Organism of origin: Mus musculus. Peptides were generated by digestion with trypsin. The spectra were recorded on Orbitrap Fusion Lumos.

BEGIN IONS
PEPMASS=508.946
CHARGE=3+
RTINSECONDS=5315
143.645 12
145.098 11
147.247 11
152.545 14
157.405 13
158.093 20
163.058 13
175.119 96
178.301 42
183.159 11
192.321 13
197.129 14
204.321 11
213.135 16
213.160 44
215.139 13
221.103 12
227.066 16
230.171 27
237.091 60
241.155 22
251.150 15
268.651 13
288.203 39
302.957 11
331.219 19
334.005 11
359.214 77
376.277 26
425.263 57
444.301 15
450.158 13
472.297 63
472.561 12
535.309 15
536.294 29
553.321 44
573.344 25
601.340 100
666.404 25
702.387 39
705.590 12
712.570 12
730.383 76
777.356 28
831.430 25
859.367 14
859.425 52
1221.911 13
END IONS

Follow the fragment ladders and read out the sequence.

From precursor m/z 508.946 and charge 3+, the neutral mass comes to 1523.816 Da.

Here is the y series, read from the C-terminus and starting from water plus a proton (19.018):
y1 175.119: +156.101 = R
y2 288.203: +113.084 = L/I
y3 425.263: +137.060 = H
y4 553.321: +128.058 = Q
y5 666.404: +113.083 = L/I
From the last y ion to the intact peptide (MH+): 858.42 = residues left unassigned

b ions, from the N-terminus, starting at a proton (1.007):
b1 359.214: +358.207 = E with the terminal +229.16
b2 472.297: +113.083 = L/I
b3 601.340: +129.043 = E
b4 730.383: +129.043 = E
b5 859.425: +129.042 = E

Answer: the peptide is [TMT6plex]-ELEEELQHLR, with calculated mass 1523.815 Da. The ladders do not distinguish L from I.

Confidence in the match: 0.99
Assigned peaks: 601.340: b3, 175.119: y1, 359.214: b1, 730.383: b4, 472.297: b2, 425.263: y3, 859.425: b5, 553.321: y4, 702.387: a4, 288.203: y2, 536.294: y4-NH3, 230.171: whole tag, 573.344: a3, 831.430: a5, 666.404: y5, 158.093: y1-NH3, 331.219: a1, 213.135: y3^2+, 535.309: y4-H2O, 251.150: internal HL, 444.301: a2, 268.651: y4-NH3^2+